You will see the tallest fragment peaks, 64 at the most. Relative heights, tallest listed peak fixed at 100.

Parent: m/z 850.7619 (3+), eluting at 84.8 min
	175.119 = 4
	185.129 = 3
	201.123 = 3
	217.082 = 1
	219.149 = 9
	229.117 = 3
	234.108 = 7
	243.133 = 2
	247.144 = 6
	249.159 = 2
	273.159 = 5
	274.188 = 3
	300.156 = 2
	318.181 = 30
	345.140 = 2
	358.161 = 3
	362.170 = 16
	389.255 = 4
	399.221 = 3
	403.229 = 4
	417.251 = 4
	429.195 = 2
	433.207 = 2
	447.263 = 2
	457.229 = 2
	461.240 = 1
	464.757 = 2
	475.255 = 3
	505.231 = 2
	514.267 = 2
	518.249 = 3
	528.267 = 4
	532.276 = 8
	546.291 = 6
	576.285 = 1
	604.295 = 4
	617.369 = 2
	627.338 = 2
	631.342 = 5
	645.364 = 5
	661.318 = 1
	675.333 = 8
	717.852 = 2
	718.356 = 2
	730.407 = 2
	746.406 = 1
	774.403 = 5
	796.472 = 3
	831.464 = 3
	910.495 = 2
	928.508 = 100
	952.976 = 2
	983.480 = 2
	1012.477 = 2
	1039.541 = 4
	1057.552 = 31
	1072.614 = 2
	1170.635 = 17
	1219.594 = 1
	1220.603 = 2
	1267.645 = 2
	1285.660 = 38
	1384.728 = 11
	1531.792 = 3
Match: AILEFAEKEGMVSSGQNLLAVESQ
Assignment confidence: highly likely, 90%
Other possibilities: nothing close
Mods: none | Calculated monoisotopic mass: 2549.2683 Da | Error: -1.7 ppm | Share of listed intensity explained: 8% | Bond coverage: 6 of 23 | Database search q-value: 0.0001 | Species: Homo sapiens | Observed mass: 2549.264 Da
Peak assignments:
b2 185.129
y2-NH3 217.082
y2 234.108
y3-H2O 345.140
a6 617.369
b6 645.364
a7 746.406
b7 774.403
b18^2+ 952.976
b11 1219.594
b11 13C 1220.603
Probable co-eluting peptide: AVFVDLEPTVIDEVR, charge 2, m/z 851.45; its peaks: y1 175.119, y2 274.188, b3 318.181, y3 403.229, b4 417.251, b5 532.276, y5 631.342, y6 730.407, y8 928.508, y9 1057.552, y10 1170.635, y11 1285.660, y12 1384.728, y13 1531.792

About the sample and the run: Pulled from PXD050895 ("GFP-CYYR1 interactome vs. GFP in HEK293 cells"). Species sampled: Homo sapiens. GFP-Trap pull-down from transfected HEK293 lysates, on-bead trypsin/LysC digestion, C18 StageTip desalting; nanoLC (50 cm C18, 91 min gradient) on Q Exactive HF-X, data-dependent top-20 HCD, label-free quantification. Conditions of this sample: strain: HEK293; material: cell lysate; extract: GFP-Trap affinity pull-down. The digesting enzyme was trypsin. MS2 spectra: HCD, acquired on Q Exactive HF-X.